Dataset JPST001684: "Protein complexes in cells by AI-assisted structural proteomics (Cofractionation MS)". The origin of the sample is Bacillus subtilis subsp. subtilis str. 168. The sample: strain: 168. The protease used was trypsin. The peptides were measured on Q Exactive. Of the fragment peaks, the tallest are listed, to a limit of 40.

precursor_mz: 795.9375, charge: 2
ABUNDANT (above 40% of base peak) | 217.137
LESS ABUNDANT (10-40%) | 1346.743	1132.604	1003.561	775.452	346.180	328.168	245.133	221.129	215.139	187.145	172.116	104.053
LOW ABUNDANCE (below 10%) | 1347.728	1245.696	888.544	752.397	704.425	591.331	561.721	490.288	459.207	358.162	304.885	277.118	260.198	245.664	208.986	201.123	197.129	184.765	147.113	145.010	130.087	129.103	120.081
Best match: MITIEDIALTTEIK (confidence 99%)
Calculated mass: 1589.8586 Da | Matched intensity: 85% | Protein: tRNA pseudouridine synthase B (truB, P32732) | Location: 145-158 | Residues whose order the peaks leave open: M1-I2, T11-E12
Peak annotations:
147.113: y1
260.198: y2
490.288: y4
591.331: y5
704.425: y6
775.452: y7
888.544: y8
1003.561: y9
1132.604: y10
1245.696: y11
1346.743: y12
245.133: b2
346.180: b3
129.103: y1-H2O
130.087: y1-NH3
328.168: b3-H2O
217.137: a2
187.145: int(IT-CO)
197.129: int(IT-H2O)
215.139: int(IT)
358.162: int(IED)
459.207: int(TIED)
104.053: imm(M)